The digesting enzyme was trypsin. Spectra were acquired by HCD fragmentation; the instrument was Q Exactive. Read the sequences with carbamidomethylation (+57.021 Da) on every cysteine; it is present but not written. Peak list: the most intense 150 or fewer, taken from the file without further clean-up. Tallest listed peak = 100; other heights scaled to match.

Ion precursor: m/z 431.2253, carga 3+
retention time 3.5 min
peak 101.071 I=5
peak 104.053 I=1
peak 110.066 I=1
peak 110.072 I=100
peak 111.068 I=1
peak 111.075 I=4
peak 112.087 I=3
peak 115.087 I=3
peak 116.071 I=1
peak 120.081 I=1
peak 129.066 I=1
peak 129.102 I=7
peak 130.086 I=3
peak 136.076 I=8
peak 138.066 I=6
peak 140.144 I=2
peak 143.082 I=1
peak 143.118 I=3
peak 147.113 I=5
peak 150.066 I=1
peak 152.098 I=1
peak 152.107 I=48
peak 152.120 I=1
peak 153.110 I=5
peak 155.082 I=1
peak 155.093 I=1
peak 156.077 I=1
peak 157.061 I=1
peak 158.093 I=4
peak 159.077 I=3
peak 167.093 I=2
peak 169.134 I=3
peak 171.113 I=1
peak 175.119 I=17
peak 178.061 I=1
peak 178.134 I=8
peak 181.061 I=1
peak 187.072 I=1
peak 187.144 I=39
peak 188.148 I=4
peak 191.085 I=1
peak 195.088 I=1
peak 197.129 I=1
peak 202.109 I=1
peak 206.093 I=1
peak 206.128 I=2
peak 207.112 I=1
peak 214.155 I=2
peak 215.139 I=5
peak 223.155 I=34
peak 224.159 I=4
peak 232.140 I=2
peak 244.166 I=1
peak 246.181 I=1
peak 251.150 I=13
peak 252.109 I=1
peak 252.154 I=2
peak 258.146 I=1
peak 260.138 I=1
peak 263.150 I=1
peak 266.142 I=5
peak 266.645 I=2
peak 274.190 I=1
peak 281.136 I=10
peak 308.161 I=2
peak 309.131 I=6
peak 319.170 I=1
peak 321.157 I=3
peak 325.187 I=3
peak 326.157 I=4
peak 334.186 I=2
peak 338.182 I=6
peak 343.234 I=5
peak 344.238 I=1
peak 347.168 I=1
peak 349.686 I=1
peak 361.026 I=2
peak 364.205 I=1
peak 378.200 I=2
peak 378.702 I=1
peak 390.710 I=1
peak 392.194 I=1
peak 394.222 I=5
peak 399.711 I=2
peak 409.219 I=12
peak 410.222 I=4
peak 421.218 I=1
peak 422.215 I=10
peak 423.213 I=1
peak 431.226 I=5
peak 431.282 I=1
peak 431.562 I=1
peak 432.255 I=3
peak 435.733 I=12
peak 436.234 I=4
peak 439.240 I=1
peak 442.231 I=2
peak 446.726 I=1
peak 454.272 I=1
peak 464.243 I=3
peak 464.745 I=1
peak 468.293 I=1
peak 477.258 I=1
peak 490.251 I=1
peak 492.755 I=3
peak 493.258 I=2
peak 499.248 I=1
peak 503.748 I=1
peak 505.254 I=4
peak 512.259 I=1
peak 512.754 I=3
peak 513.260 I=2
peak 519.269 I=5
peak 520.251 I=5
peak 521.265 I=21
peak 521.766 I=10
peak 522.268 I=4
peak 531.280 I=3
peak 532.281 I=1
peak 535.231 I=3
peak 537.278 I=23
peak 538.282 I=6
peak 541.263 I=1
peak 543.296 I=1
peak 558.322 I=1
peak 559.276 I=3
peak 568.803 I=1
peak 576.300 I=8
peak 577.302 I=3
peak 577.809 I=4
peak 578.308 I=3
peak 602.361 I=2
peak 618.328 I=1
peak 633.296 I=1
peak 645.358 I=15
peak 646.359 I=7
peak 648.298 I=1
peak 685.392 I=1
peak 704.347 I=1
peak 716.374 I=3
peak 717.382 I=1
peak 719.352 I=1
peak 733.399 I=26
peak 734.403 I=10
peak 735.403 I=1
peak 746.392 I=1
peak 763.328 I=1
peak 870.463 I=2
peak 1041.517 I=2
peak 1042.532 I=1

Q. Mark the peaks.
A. y1 +R = 175.119, y2 +Y = 338.182, y3 +A = 409.219, y4 +Q = 537.278, y5 +K(cr) = 733.399, y6 +H = 870.463, y6++ = 435.733, y7++ +G = 464.243, y8++ +G = 492.755, y9 +G = 1041.517, y9++ = 521.265, y10++ +I = 577.809, b2 +HI = 251.150, b5 +GGG = 422.215, b6 +H = 559.276, b7++ +K(cr) = 378.200, b8++ +Q = 442.231, y1-NH3 = 158.093, y2-NH3 = 321.157, y3-NH3 = 392.194, y4-H2O = 519.269, y4-NH3 = 520.251, y5-NH3 = 716.374, y9-NH3++ = 512.754, b6-H2O = 541.263, a2 = 223.155, a5 = 394.222, a6 = 531.280, precursor+++ = 431.226, IG-CO internal = 143.118, GH-CO internal = 167.093, IG internal = 171.113, GH internal = 195.088, GGH internal = 252.109, GGGH internal = 309.131, K(cr)Q internal = 325.187, HK(cr) internal = 334.186, Q immonium = 101.071, H immonium = 110.072, R-NH3 immonium = 112.087, Y immonium = 136.076, H immonium isotope = 111.075, a2 isotope = 224.159, b2 isotope = 252.154, b7++ isotope = 378.702, y3 isotope = 410.222, precursor+++ isotope = 431.562, y6++ isotope = 436.234, y7++ isotope = 464.745, y8++ isotope = 493.258, y9-NH3++ isotope = 513.260, y9++ isotope = 521.766, y9++ 2nd isotope = 522.268, a6 isotope = 532.281, y4 isotope = 538.282, y10++ isotope = 578.308, y5-NH3 isotope = 717.382, y5 isotope = 734.403, y5 2nd isotope = 735.403

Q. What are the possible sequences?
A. HIGGGHK(cr)QAYR
Probability: 99%

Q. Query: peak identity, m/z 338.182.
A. m/z 338.182 is due to y2, that is, the last 2 residues (YR), charge 1+.

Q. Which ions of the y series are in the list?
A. y1, y2, y3, y4, y5, y6, y7, y8, y9 and y10.

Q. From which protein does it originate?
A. Large ribosomal subunit protein uL2 (rplB, P60424), residues 53 to 63.

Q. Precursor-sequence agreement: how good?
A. From the calculated m/z, 431.2267, an error of -3.2 ppm follows.